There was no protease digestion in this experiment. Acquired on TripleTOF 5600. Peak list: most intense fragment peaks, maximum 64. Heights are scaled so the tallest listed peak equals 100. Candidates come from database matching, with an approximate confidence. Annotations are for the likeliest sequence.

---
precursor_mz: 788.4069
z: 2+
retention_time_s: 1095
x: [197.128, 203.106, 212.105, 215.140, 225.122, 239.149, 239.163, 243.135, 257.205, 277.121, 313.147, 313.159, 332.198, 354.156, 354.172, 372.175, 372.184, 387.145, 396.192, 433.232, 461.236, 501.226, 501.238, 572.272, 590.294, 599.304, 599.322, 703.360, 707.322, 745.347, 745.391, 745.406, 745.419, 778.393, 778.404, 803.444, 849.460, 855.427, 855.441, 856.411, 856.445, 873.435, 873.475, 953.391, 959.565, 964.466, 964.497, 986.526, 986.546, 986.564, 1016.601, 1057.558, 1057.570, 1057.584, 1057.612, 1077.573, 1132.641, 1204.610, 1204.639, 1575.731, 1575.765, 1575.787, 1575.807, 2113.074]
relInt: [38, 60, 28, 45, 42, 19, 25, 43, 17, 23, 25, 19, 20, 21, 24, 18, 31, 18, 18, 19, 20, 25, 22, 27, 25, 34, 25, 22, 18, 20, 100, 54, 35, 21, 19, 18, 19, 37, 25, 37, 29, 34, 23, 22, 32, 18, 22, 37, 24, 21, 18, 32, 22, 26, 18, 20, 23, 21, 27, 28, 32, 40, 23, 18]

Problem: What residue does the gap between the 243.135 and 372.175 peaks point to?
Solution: The two peaks differ by 129.040; this matches glutamate (E), residue mass 129.043.

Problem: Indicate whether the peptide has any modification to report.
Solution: None to report.

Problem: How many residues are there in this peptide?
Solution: Residues: 14.

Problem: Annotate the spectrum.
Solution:
  215.140 a2
  225.122 b2-H2O
  243.135 b2
  332.198 y3
  354.172 b3-H2O
  372.175 b3
  433.232 y4
  461.236 LEFA internal
  501.238 b4-H2O
  572.272 b5-H2O
  703.360 b6
  745.391 y7
  855.427 y8-H2O
  856.411 y8-NH3
  873.435 y8
  986.526 y9
  1057.558 y10
  1204.639 y11
  1575.807 parent

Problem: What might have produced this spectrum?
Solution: ELEFAIQPNTTGKQ
Assignment confidence: 99%

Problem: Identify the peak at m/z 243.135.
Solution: Ion: b2. m/z: 243.135. Corresponds to the first 2 residues (EL), charge 1+.